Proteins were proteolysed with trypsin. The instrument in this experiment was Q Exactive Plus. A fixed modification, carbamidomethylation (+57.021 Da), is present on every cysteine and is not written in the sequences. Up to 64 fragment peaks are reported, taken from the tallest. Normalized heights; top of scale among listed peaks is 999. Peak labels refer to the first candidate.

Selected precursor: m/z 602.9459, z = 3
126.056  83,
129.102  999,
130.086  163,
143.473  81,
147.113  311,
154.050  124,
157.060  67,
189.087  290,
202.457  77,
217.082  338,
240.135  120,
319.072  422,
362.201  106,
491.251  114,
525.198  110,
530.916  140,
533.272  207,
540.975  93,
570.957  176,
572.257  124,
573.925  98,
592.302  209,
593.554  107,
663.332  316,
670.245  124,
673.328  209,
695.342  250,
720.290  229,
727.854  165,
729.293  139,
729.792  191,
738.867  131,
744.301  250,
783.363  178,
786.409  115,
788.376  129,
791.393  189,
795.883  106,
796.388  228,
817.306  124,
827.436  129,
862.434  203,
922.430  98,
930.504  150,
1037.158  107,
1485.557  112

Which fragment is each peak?
| m/z | ion |
|---|---|
| 147.11 | y1+ +K |
| 362.20 | y3+ +SQ |
| 491.25 | y4+ +E |
| 592.30 | y5+ +T |
| 663.33 | y6+ +A |
| 791.39 | y7+ +Q |
| 862.43 | y8+ +A |
| 695.34 | y12++ |
| 738.87 | y13++ +S |
| 795.88 | y14++ +N |
| 217.08 | b2+ +SE |
| 670.25 | b6+ |
| 817.31 | b7+ +F |
| 129.10 | y1-H2O+ |
| 130.09 | y1-NH3+ |
| 189.09 | a2+ |

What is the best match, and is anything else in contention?
SENSHDFKAQATESQK
Match confidence: 99%

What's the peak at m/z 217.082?
m/z 217.082 corresponds to b2+, i.e. the first 2 residues (SE), charge 1+.